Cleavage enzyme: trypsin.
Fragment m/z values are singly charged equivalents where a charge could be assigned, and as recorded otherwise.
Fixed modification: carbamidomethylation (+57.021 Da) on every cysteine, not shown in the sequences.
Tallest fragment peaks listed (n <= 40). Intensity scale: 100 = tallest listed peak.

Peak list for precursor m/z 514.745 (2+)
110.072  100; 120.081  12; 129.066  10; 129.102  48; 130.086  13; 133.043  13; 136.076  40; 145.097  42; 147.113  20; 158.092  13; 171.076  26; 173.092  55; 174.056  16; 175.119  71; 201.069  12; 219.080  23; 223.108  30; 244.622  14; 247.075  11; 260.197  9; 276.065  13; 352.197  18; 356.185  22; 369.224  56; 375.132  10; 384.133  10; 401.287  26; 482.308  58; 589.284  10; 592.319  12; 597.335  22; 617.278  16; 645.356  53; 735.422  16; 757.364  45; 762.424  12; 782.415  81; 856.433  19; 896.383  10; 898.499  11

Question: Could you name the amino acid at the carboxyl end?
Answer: It is arginine (R).

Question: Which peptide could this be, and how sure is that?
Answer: DMHEDLLR
Estimated probability: 95%
Could also be: n/a

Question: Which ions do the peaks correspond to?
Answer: imm. H = 110.072 | y6 = 782.415 | y1 = 175.119 | y5 = 645.356 | y3 = 401.287 | a2 = 219.080 | y1-NH3 = 158.092 | b2 = 247.075 | b3 = 384.133

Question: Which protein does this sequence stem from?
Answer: Uncharacterized protein LOC118277469 isoform X1 (LOC118277469, A0A9R0EX24, Spodoptera frugiperda), residues 1185 to 1192; the same sequence is also encoded elsewhere (other genes: 2).

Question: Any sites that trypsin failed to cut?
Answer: None were missed.